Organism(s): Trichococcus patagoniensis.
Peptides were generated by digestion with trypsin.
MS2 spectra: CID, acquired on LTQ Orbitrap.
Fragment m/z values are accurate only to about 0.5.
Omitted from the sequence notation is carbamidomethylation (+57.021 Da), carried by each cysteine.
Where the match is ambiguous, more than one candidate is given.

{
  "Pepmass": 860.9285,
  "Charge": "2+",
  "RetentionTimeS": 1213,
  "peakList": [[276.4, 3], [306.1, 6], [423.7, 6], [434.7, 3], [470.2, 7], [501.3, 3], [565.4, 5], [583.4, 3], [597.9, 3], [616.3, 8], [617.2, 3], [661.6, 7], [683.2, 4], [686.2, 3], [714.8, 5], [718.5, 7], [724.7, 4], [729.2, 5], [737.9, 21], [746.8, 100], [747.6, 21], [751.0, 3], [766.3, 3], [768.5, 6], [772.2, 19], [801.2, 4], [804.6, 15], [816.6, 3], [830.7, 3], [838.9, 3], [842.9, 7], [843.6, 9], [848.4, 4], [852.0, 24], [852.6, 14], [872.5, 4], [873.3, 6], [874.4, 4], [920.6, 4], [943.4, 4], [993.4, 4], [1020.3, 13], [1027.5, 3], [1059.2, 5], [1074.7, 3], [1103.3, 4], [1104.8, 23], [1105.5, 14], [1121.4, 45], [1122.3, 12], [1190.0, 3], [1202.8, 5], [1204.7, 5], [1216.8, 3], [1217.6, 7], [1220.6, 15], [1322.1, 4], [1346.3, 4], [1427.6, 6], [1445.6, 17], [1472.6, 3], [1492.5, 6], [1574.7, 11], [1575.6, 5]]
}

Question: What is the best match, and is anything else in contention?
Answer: {"IDGNTVTFTRPNEEK": "high"}

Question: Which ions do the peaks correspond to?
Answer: 583.4 b(6)-NH3, 616.3 y(5), 617.2 y(5)+i, 683.2 b(7)-H2O, 718.5 y(12)^2, 737.9 y(13)-H2O^2, 746.8 y(13)^2, 772.2 y(6), 804.6 y(14)^2, 848.4 b(8), 852.0 precursor-H2O^2, 852.6 precursor-NH3^2, 873.3 y(7), 874.4 y(7)+i, 1020.3 y(8), 1103.3 y(9)-H2O, 1105.5 b(10), 1121.4 y(9), 1122.3 y(9)+i, 1220.6 y(10), 1427.6 b(13)-H2O, 1445.6 b(13), 1492.5 y(13), 1574.7 b(14), 1575.6 b(14)+i

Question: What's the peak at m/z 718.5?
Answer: Ion: y(12)^2. m/z: 718.5. Corresponds to the last 12 residues (NTVTFTRPNEEK), charge 2+.

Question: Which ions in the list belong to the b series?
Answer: b8, b10, b13 and b14.

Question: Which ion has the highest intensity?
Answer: At m/z 746.8 the ion is y(13)^2, which denotes the last 13 residues (GNTVTFTRPNEEK), charge 2+.